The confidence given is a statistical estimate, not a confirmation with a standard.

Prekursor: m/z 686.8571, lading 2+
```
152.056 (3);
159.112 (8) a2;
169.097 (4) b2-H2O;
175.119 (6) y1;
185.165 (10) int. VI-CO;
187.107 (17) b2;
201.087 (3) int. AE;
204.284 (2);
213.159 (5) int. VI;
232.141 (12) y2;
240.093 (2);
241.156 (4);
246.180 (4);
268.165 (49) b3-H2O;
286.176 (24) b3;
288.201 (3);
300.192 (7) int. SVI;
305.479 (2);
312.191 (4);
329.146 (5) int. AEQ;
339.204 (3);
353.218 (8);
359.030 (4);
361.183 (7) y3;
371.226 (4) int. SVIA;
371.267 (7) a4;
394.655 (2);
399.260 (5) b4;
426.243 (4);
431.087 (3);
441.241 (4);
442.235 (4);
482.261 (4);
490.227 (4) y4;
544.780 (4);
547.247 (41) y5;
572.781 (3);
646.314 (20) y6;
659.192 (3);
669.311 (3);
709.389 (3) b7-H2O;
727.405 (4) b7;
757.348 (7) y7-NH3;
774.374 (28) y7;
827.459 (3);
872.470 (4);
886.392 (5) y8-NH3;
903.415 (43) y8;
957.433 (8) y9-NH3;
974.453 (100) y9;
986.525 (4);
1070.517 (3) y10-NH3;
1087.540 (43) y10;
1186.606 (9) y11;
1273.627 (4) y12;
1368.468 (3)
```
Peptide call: VSVIAEQVGEEGR
How sure: 99%
Formula: C57H97N17O22 | Calculated monoisotopic mass: 1371.6994 Da | Precursor error: +0.2 ppm | Share of listed intensity explained: 85% | Bond coverage: 12 of 12 | Observed mass: 1371.700 Da | Specificity: one end was not made by the enzyme | Residues the ladder does not order: none

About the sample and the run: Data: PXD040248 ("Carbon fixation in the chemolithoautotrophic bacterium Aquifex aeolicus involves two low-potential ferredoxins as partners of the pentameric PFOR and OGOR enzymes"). The sample was sourced from Aquifex aeolicus. The sample: strain: VF5; material: cells; medium: SME mineral medium with thiosulfate under H2/CO2; time: late exponential phase; extract: total protein extract (5% SDS), S-Trap digestion. Proteins were cut into peptides with trypsin. The mass spectrometer used was Q Exactive, with HCD as the fragmentation method.